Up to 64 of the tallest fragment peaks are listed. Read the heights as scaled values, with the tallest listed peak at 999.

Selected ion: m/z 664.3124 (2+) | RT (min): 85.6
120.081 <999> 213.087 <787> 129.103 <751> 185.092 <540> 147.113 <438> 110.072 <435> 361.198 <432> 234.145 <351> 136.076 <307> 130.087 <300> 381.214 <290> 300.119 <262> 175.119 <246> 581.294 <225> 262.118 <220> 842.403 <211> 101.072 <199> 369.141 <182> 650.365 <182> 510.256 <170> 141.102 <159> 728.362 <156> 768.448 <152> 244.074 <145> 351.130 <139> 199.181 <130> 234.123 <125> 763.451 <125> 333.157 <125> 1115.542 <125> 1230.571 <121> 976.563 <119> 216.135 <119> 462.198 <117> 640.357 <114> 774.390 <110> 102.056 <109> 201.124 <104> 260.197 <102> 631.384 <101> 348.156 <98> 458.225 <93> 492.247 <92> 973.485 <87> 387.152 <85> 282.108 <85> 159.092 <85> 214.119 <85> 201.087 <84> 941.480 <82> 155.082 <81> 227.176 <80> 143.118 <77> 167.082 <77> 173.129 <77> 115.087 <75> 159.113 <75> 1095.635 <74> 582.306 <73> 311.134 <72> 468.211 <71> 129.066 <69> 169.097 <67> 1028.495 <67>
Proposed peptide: PDSSVNFAEFSK
Assignment confidence: almost certain, 99%
Chemical formula: C59H86N14O21
Mass error: +0.8 ppm
Intensity explained: 62%
Observed mass: 1326.610 Da
Order not fixed by the main ion series: none
Fragment matches: imm(E) = 102.056 | imm(F) = 120.081 | y1-18 = 129.103 | y1-17 = 130.087 | y1 = 147.113 | a2 = 185.092 | int AE = 201.087 | b2 = 213.087 | int VN = 214.119 | y2-18 = 216.135 | int NF-28 = 234.123 | y2 = 234.145 | int NF = 262.118 | b3-18 = 282.108 | b3 = 300.119 | int NFA = 333.157 | int FAE = 348.156 | b4-18 = 369.141 | y3 = 381.214 | b4 = 387.152 | int NFAE = 462.198 | b5-18 = 468.211 | y4-18 = 492.247 | y4 = 510.256 | y5 = 581.294 | y6 = 728.362 | y7 = 842.403 | y8 = 941.480 | y10 = 1115.542 | y11 = 1230.571

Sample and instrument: Derived from Homo sapiens. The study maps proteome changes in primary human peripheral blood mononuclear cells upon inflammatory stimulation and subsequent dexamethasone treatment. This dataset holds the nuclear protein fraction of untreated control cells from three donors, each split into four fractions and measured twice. The sample: material: peripheral blood mononuclear cells; treatment: untreated control; extract: nuclear proteins; method: Q Exactive LC-MS/MS. Fragmentation mode: HCD.